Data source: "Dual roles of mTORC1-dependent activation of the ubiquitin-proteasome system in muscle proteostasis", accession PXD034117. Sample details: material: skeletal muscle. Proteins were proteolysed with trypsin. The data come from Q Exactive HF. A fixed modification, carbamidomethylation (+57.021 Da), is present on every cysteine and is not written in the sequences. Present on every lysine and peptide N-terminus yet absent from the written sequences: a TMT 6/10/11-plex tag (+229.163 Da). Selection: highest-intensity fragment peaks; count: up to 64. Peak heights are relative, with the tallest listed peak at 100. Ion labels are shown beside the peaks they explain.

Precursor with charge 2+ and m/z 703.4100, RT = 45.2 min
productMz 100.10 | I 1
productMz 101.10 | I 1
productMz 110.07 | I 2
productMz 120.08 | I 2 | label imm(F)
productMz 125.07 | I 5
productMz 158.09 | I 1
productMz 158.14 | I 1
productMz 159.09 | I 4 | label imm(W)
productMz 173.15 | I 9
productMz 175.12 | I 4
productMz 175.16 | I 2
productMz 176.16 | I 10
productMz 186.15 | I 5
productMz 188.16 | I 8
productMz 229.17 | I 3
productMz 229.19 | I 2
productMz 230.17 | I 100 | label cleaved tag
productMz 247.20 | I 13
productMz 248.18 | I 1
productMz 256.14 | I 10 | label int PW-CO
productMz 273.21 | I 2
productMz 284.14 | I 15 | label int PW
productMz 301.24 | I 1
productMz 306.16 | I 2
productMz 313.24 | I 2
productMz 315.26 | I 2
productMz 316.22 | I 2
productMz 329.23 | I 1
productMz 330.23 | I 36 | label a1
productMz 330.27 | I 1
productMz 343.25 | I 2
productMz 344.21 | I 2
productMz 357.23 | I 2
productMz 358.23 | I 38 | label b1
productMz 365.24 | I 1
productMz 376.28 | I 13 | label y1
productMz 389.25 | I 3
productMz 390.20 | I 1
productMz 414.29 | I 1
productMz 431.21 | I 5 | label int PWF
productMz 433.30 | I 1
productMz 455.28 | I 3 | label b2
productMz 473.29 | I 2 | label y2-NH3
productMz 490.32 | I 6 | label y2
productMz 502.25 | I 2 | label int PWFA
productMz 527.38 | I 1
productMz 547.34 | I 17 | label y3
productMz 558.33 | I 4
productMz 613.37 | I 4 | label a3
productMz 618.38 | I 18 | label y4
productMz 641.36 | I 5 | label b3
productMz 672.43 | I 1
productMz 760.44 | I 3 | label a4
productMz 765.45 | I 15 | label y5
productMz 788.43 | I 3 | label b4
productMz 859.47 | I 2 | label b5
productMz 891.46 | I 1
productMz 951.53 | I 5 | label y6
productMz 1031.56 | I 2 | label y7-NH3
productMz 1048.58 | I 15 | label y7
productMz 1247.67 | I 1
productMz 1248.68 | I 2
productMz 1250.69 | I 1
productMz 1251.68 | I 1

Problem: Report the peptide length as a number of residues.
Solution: The peptide has 8 residues.

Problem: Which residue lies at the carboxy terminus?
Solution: Lysine, i.e. K.

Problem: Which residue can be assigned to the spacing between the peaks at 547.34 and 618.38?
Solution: The spacing comes out at 71.04. That corresponds to alanine (A), residue mass 71.04.

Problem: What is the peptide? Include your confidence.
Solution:
1. QPWFAGNK - fairly high

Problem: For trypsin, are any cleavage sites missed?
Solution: It has none.

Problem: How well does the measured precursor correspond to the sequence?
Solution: The theoretical m/z is 703.4033, which gives an error of +9.6 ppm.

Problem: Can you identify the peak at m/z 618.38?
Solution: Peak m/z 618.38 -> y4: the last 4 residues (AGNK), charge 1+.

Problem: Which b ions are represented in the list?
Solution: b1, b2, b3, b4 and b5.